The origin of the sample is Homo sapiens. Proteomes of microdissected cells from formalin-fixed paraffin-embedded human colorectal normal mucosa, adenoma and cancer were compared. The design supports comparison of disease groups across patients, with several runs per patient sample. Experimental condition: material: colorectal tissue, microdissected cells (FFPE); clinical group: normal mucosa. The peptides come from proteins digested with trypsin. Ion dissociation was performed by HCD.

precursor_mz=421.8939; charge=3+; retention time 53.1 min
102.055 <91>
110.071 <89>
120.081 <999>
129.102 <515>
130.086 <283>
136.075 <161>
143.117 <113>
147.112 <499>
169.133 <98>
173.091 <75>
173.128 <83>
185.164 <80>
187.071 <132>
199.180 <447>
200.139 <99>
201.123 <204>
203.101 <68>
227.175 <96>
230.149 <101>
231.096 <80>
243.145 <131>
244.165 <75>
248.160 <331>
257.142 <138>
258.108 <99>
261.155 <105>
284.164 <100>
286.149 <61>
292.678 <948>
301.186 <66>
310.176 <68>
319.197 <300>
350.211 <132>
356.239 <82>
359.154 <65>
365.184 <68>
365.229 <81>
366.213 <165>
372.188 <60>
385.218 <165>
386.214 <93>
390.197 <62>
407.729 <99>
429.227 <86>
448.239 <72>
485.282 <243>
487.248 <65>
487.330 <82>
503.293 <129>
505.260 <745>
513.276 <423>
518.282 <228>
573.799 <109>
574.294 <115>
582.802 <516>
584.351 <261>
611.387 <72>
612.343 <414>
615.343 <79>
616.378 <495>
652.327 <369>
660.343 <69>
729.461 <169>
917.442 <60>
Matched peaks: 102.055 -> immonium E; 120.081 -> immonium F; 129.102 -> y1-H2O; 130.086 -> y1-NH3; 147.112 -> y1; 173.091 -> internal-AT; 187.071 -> internal-GE; 201.123 -> a2; 230.149 -> y2-H2O; 248.160 -> y2; 257.142 -> b4++; 258.108 -> internal-GEA; 286.149 -> internal-ER; 301.186 -> y3-H2O; 319.197 -> y3; 359.154 -> internal-GEAT; 385.218 -> b3; 448.239 -> y4; 485.282 -> a4; 487.248 -> y5-H2O; 505.260 -> y5; 513.276 -> b4; 518.282 -> y9++; 573.799 -> y10-H2O++; 574.294 -> y10-NH3++; 582.802 -> y10++; 584.351 -> a5; 612.343 -> b5; 652.327 -> y6
Assignment: VERQVFGEATK
Certainty: firm, 99%
Mods: none | Elemental formula: C55H90N16O18 | Theoretical neutral mass: 1262.6619 Da | Mass error: -1.6 ppm | Backbone bonds with an ion: 10 of 10 | From protein: Cathepsin D (CTSD, P07339) | Location: 174-184 | Neutral mass: 1262.660 Da | Residues the ladder does not order: none